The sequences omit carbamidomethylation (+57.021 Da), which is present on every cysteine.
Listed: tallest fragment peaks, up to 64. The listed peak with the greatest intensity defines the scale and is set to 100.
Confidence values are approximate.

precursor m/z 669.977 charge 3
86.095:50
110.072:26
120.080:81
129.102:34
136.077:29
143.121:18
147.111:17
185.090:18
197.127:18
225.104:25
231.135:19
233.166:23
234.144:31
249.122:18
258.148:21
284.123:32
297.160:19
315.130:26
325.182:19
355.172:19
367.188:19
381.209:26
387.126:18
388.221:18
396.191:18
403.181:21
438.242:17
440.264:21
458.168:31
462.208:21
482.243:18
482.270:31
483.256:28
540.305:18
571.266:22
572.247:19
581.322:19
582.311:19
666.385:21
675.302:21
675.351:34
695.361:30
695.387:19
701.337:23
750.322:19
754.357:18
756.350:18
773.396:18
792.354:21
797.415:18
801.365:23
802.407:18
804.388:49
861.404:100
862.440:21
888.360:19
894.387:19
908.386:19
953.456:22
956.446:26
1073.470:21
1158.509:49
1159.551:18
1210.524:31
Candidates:
- SSGTFLSGLSDCTNVTFSK | fairly high, 90%
Modified residues: only the fixed ones
Chemical formula: C85H134N22O32S
Intensity explained: 27%
Backbone bonds with an ion: 8 of 18
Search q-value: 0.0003
From protein: RRP12-like protein (RRP12, Q5JTH9)
Residues: 91-109
Order not fixed by the main ion series: S1-L9, S10-D11, C12-T13
Peak identities:
- 120.080: Imm-F
- 86.095: Imm-L/I
- 1158.509: y10
- 129.102: y1-H2O
- 234.144: y2
- 482.270: y4
- 695.361: y6
- 956.446: y8
- 315.130: b4-H2O
- 381.209: y3
- 581.322: y5
- 756.350: y14-NH3^2+
- 147.111: y1

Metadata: Organism: Homo sapiens. Experimental condition: strain: 201B7 induced pluripotent stem cell line (passage 32); material: cell lysate tryptic digest. Proteins were proteolysed with trypsin. The experiment used TripleTOF 5600 as its mass spectrometer.